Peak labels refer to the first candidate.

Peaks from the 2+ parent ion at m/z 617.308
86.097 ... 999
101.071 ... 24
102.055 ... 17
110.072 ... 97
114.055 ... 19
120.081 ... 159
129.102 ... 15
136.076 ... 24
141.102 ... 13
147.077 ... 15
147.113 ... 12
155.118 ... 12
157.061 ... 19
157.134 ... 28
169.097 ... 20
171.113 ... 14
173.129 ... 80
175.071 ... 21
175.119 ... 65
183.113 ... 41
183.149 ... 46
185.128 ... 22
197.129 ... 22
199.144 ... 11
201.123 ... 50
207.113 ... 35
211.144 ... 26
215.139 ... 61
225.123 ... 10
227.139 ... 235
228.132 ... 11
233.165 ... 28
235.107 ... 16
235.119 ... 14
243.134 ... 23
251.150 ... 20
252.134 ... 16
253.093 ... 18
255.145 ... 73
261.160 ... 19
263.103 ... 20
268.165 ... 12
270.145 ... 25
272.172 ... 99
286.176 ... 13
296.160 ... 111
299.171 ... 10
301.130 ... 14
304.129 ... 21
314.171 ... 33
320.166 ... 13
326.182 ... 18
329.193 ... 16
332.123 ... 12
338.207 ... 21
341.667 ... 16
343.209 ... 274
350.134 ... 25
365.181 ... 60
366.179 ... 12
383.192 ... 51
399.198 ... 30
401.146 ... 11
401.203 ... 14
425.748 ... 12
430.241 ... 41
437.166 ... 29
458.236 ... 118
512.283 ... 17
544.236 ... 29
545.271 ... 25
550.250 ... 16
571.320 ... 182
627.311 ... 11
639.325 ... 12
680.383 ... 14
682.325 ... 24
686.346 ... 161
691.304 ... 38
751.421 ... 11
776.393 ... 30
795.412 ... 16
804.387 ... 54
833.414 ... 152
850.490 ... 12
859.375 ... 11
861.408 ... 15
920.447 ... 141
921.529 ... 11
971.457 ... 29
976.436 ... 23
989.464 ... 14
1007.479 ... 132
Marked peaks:
* 175.119 = y1
* 272.172 = y2
* 343.209 = y3
* 458.236 = y4
* 571.320 = y5
* 686.346 = y6
* 833.414 = y7
* 920.447 = y8
* 1007.479 = y9
* 114.055 = b1
* 227.139 = b2
* 314.171 = b3
* 401.203 = b4
* 255.145 = y2-NH3
* 326.182 = y3-NH3
* 989.464 = y9-H2O
* 296.160 = b3-H2O
* 383.192 = b4-H2O
* 199.144 = a2
* 286.176 = a3
* 141.102 = AP-CO internal
* 147.077 = SS-CO internal
* 157.061 = SS-H2O internal
* 169.097 = AP internal
* 173.129 = LS-CO internal
* 175.071 = SS internal
* 183.113 = LS-H2O internal
* 201.123 = LS internal
* 207.113 = SF-CO internal
* 235.107 = SF internal
* 263.103 = FD internal
* 332.123 = SFD-H2O internal
* 350.134 = SFD internal
* 437.166 = SSFD internal
* 86.097 = imm L/I
* 120.081 = imm F
ID: (ac)-ALSSFDIDAPR
Estimated probability: 99%
Alternatives: none close
Molecular formula: C54H84N14O19; Theoretical neutral mass: 1232.6037 Da; Explained intensity: 73%; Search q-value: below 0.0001

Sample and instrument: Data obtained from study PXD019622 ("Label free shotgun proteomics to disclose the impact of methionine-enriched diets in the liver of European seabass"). The biological source of the sample is Dicentrarchus labrax. Sample details: material: liver; time: 85 days of feeding. Proteins were cut into peptides with trypsin. Acquisition instrument: Q Exactive.